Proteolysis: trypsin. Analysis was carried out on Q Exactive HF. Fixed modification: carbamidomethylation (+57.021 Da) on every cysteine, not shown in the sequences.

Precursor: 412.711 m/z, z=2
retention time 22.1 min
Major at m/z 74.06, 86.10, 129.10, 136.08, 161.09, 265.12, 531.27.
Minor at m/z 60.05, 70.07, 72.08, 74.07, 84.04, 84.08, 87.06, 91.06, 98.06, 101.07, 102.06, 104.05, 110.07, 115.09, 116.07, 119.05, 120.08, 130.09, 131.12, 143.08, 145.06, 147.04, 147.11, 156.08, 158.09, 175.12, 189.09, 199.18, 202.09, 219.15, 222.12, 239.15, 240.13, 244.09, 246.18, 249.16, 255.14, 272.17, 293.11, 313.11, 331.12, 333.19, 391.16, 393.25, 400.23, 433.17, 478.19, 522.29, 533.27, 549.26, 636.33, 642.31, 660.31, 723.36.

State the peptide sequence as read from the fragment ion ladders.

The neutral mass calculated from the precursor m/z 412.711 and charge 2+ is 823.407 Da.

y ions, from the C-terminus, starting at water plus a proton (19.018):
y1 147.11: +128.09 = K
y2 246.18: +99.07 = V
y3 393.25: +147.07 = F
y4 522.29: +129.04 = E
y5 636.33: +114.04 = N
y6 723.36: +87.03 = S
Final y -> MH+: 101.05 = T

This spectrum was matched to TSNEFVK, which has a computed mass of 823.408 Da.

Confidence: near certain
Fragment assignments: Imm-S (60.05) | Imm-V (72.08) | a1 (74.06) | Imm-E-18 (84.04) | Imm-K-17 (84.08) | Imm-N (87.06) | Imm-E (102.06) | Imm-F (120.08) | y1-18 (129.10) | y1-17 (130.09) | y1 (147.11) | a2 (161.09) | b2 (189.09) | y2 (246.18) | internal SNE-18 (313.11) | internal SNE (331.12) | internal NEF (391.16) | y3 (393.25) | internal SNEF (478.19) | y4 (522.29) | y5 (636.33) | y6 (723.36)